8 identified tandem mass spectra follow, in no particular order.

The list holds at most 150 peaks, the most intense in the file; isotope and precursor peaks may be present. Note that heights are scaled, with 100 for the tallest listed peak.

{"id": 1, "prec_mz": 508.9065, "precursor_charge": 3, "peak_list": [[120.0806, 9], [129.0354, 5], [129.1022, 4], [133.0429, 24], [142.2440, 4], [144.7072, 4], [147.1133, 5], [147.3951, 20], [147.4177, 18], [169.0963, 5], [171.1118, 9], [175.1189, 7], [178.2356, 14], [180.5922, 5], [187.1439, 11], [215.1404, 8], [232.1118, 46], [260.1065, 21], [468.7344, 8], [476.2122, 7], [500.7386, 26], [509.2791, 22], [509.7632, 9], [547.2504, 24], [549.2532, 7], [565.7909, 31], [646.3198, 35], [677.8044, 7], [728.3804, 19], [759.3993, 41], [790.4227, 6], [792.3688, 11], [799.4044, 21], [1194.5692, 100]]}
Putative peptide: LGC(cam)PPHAGGGIGM(ox)ER (confidence 0.90)
PTMs: carbamidomethylation on C3 and oxidation on M13
Calculated mass: 1523.6973 Da
Precursor mass error: +0.2 ppm
Intensity explained: 36%
Residues the ladder does not order: L1-G2, H6-A7, G8-E14
What each peak is: 133.0429 imm C(cam), 171.1118 b2+, 175.1189 y1+, 468.7344 y10-CH4SO++, 500.7386 y10++, 677.8044 y13++, 792.3688 y8+, 799.4044 y9-CH4SO+, 1194.5692 y12+

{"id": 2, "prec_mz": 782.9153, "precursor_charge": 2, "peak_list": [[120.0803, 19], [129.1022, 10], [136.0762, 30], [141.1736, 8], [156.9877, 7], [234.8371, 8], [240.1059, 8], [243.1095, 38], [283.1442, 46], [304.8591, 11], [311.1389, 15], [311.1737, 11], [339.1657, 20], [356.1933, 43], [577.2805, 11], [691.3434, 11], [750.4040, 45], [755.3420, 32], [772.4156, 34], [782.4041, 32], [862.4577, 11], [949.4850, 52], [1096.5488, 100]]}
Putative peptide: QNLLFSATITDDVK (confidence 0.90)
PTMs: none
Calculated mass: 1563.8144 Da
Precursor mass error: +1.0 ppm
Intensity explained: 50%
Residues the ladder does not order: Q1-N2, A7-I9, T10-K14
What each peak is: 120.0803 imm F, 129.1022 y1-H2O+, 243.1095 b2+, 339.1657 b3-NH3+, 356.1933 b3+, 577.2805 y5+, 862.4577 y8+, 949.4850 y9+, 1096.5488 y10+

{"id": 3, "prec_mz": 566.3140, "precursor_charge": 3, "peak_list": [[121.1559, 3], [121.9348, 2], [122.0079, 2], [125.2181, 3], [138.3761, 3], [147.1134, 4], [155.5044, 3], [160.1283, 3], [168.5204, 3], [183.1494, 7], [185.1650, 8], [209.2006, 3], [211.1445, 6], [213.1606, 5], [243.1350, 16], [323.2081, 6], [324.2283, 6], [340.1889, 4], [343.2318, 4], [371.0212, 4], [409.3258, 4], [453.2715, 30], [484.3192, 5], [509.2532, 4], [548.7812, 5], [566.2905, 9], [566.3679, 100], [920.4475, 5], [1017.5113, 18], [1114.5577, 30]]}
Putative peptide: VLVTGLPPSGSWQDLK (confidence 0.90)
PTMs: none
Calculated mass: 1695.9196 Da
Precursor mass error: +0.4 ppm
Intensity explained: 30%
Residues the ladder does not order: V1-L2, V3-L6, S9-L15
What each peak is: 147.1134 y1+, 183.1494 int(LP-CO), 185.1650 a2+, 211.1445 int(LP), 213.1606 b2+, 509.2532 y9++, 548.7812 y10-H2O++, 920.4475 y8+, 1017.5113 y9+, 1114.5577 y10+

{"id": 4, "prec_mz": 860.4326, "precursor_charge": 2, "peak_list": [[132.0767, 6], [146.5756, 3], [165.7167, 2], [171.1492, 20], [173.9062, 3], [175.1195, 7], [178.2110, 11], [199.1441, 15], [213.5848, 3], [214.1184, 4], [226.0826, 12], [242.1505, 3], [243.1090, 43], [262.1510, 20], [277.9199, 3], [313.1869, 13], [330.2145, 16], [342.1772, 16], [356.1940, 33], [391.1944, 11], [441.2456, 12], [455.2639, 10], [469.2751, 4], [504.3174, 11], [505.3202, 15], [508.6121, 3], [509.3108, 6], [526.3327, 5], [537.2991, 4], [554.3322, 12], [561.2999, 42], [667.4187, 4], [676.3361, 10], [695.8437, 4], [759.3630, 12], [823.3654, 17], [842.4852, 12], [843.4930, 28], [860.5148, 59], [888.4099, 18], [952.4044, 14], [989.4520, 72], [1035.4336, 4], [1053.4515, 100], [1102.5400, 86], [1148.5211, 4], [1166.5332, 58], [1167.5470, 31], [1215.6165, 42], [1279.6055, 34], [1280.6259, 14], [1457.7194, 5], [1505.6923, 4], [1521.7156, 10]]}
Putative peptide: VVNQLLTEM(ox)DGIESR (confidence 0.99)
PTMs: oxidation on M9
Calculated mass: 1718.8509 Da
Precursor mass error: -0.1 ppm
Intensity explained: 76%
Residues the ladder does not order: G11-I12
What each peak is: 171.1492 a2+, 175.1195 y1+, 199.1441 b2+, 214.1184 int(VN), 242.1505 int(QL), 243.1090 int(NQ), 262.1510 y2+, 313.1869 b3+, 342.1772 int(VNQ), 356.1940 int(NQL), 391.1944 y3+, 441.2456 b4+, 455.2639 int(VNQL), 469.2751 int(NQLL), 526.3327 a5+, 537.2991 b5-NH3+, 554.3322 b5+, 561.2999 y5+, 667.4187 b6+, 676.3361 y6+, 759.3630 y7-CH4SO+, 823.3654 y7+, 888.4099 y8-CH4SO+, 952.4044 y8+, 989.4520 y9-CH4SO+, 1035.4336 y9-H2O+, 1053.4515 y9+, 1102.5400 y10-CH4SO+, 1148.5211 y10-H2O+, 1166.5332 y10+, 1215.6165 y11-CH4SO+, 1279.6055 y11+, 1457.7194 y13-CH4SO+, 1521.7156 y13+

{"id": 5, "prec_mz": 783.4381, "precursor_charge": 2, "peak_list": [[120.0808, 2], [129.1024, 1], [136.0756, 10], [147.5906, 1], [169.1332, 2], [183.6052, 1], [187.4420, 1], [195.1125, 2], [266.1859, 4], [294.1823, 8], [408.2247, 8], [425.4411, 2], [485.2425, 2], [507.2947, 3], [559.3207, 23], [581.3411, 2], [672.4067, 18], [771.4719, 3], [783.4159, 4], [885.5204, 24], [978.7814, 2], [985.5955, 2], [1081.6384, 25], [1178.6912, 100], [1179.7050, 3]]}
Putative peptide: (pyro)-QIYPPVNVLPSLSR (confidence 0.90)
PTMs: cyclisation to pyroglutamate on the N-terminus
Calculated mass: 1564.8613 Da
Precursor mass error: +0.2 ppm
Intensity explained: 90%
Residues the ladder does not order: Q1-Y3, P5-V6, P10-R14
What each peak is: 136.0756 imm Y, 195.1125 int(PP), 294.1823 int(PPV), 408.2247 int(PPVN), 485.2425 b4+, 507.2947 int(PPVNV), 559.3207 y5+, 581.3411 y11-NH3++, 672.4067 y6+, 771.4719 y7+, 885.5204 y8+, 1081.6384 y10+, 1178.6912 y11+

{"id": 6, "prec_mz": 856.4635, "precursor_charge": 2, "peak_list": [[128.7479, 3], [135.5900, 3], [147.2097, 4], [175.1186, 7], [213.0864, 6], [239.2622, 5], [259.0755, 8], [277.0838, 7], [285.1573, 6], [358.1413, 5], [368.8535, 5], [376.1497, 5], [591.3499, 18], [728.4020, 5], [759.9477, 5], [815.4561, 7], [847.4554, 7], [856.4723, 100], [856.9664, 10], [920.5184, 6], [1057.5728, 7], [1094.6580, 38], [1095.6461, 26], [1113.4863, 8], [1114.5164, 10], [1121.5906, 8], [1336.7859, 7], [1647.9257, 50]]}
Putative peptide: EM(ox)VELPLRHPSLFK (confidence 0.90)
PTMs: oxidation on M2
Calculated mass: 1710.9127 Da
Precursor mass error: -0.2 ppm
Intensity explained: 34%
Residues the ladder does not order: E1-M2, E4-L5, P6-R8, P10-K14
What each peak is: 213.0864 b2-CH4SO+, 259.0755 b2-H2O+, 277.0838 b2+, 358.1413 b3-H2O+, 376.1497 b3+, 591.3499 y5+, 728.4020 y6+, 847.4554 parent-H2O++, 920.5184 b8-CH4SO+, 1057.5728 b9-CH4SO+, 1094.6580 y9+, 1121.5906 b9+, 1336.7859 y11+

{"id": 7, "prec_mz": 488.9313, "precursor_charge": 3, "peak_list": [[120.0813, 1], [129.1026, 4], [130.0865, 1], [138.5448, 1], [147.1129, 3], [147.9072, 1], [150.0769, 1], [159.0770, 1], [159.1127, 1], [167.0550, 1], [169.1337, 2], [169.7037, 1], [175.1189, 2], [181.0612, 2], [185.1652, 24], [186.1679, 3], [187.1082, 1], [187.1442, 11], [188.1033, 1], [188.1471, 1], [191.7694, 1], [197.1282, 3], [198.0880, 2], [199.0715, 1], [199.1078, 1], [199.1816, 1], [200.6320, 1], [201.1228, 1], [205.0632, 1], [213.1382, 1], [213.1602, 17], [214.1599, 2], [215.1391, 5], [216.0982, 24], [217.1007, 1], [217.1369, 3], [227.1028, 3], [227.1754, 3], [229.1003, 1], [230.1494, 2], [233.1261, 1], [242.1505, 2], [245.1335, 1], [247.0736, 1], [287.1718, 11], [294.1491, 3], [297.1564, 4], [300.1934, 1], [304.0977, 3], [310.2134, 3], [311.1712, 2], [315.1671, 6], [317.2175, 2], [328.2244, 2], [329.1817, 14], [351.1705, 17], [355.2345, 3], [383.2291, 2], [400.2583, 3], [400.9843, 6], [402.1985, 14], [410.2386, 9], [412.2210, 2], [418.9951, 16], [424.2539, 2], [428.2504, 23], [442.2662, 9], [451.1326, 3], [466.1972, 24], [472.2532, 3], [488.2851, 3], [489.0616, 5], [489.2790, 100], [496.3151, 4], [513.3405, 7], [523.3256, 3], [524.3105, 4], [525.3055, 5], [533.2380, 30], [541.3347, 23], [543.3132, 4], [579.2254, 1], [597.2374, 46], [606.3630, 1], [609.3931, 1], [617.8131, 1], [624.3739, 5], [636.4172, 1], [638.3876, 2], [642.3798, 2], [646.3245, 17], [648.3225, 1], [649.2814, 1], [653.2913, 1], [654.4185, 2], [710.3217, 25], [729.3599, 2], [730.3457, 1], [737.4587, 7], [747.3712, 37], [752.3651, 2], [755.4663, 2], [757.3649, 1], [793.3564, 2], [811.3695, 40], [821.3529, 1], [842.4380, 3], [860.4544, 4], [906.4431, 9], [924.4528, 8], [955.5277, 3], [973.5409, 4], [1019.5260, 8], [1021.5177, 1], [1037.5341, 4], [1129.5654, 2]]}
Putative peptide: IVSQLLTLMDGM(ox)K (confidence 0.99)
PTMs: oxidation on M12
Calculated mass: 1463.7728 Da
Precursor mass error: -0.5 ppm
Intensity explained: 73%
Residues the ladder does not order: I1-V2
What each peak is: 129.1026 y1-H2O+, 130.0865 y1-NH3+, 147.1129 y1+, 159.1127 int(VS-CO), 185.1652 a2+, 186.1679 a2+ isotope, 187.1082 int(VS), 187.1442 int(LT-CO), 188.1033 int(SQ-CO), 188.1471 int(LT-CO) isotope, 197.1282 int(LT-H2O), 198.0880 int(SQ-H2O), 199.1816 int(LL-CO), 205.0632 int(GM(ox)), 213.1602 b2+, 215.1391 int(LT), 216.0982 int(SQ), 217.1007 int(SQ) isotope, 217.1369 int(LM-CO), 227.1754 int(LL), 230.1494 y2-CH4SO+, 242.1505 int(QL), 245.1335 int(LM), 247.0736 int(MD), 287.1718 y3-CH4SO+, 294.1491 y2+, 297.1564 int(VSQ-H2O), 300.1934 b3+, 304.0977 int(MDG), 310.2134 int(LLT-H2O), 311.1712 int(SQL-H2O), 315.1671 int(VSQ), 328.2244 int(LLT), 329.1817 int(SQL), 351.1705 y3+, 355.2345 int(QLL), 400.2583 a4+, 402.1985 y4-CH4SO+, 410.2386 b4-H2O+, 428.2504 b4+, 442.2662 int(SQLL), 451.1326 int(MDGM(ox)), 466.1972 y4+, 513.3405 a5+, 523.3256 b5-H2O+, 524.3105 b5-NH3+, 533.2380 y5-CH4SO+, 541.3347 b5+, 579.2254 y5-H2O+, 597.2374 y5+, 617.8131 y11-H2O++, 646.3245 y6-CH4SO+, 654.4185 b6+, 710.3217 y6+, 737.4587 b7-H2O+, 747.3712 y7-CH4SO+, 755.4663 b7+, 793.3564 y7-H2O+, 811.3695 y7+, 860.4544 y8-CH4SO+, 906.4431 y8-H2O+, 924.4528 y8+, 973.5409 y9-CH4SO+, 1019.5260 y9-H2O+, 1037.5341 y9+

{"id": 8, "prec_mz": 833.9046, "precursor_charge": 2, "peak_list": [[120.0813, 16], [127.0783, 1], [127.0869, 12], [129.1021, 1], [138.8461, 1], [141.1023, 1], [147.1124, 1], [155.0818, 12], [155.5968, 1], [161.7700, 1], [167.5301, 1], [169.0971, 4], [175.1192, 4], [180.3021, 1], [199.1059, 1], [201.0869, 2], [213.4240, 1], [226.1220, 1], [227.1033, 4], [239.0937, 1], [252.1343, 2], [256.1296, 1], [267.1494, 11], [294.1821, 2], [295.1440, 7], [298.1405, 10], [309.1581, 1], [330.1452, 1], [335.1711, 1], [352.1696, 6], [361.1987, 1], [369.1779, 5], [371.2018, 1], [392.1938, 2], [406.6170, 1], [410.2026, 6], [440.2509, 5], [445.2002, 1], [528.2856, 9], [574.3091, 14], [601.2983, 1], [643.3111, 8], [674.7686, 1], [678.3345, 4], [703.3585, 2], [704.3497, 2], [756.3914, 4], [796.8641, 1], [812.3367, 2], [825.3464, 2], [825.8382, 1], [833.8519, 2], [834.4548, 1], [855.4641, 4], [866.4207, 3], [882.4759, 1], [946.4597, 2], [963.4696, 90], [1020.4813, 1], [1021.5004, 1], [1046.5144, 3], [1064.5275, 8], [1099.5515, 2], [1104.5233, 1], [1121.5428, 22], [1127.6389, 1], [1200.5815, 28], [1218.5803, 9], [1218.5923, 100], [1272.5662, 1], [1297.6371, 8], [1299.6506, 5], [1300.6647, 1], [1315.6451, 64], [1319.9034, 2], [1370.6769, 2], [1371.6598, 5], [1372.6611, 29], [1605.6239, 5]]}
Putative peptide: FFGPPGTPYEGGVWR (confidence 0.99)
PTMs: none
Calculated mass: 1665.7940 Da
Precursor mass error: +0.4 ppm
Intensity explained: 77%
Residues the ladder does not order: G11-V13
What each peak is: 120.0813 imm F, 127.0869 int(GP-CO), 155.0818 int(GP), 175.1192 y1+, 252.1343 int(GPP), 256.1296 int(PGT), 267.1494 a2+, 295.1440 b2+, 309.1581 int(GPPG), 352.1696 b3+, 361.1987 y2+, 574.3091 y5+, 678.3345 y13-NH3++, 703.3585 y6+, 704.3497 b7+, 866.4207 y7+, 946.4597 b9-H2O+, 963.4696 y8+, 1046.5144 y9-H2O+, 1064.5275 y9+, 1104.5233 y10-NH3+, 1121.5428 y10+, 1200.5815 y11-H2O+, 1218.5923 y11+, 1297.6371 y12-H2O+, 1315.6451 y12+, 1372.6611 y13+

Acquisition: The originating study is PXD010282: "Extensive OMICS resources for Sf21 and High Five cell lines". Species in the dataset: Spodoptera frugiperda and Trichoplusia ni. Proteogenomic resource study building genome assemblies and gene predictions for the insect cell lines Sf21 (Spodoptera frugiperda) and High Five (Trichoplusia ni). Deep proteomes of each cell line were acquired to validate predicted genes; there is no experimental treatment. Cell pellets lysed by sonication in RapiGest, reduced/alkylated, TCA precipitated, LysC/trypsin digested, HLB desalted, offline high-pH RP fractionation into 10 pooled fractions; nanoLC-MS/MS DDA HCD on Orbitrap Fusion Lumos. Proteolytic enzyme: trypsin. Multiply charged fragments may be listed at their singly charged m/z, since the data were charge-deconvoluted.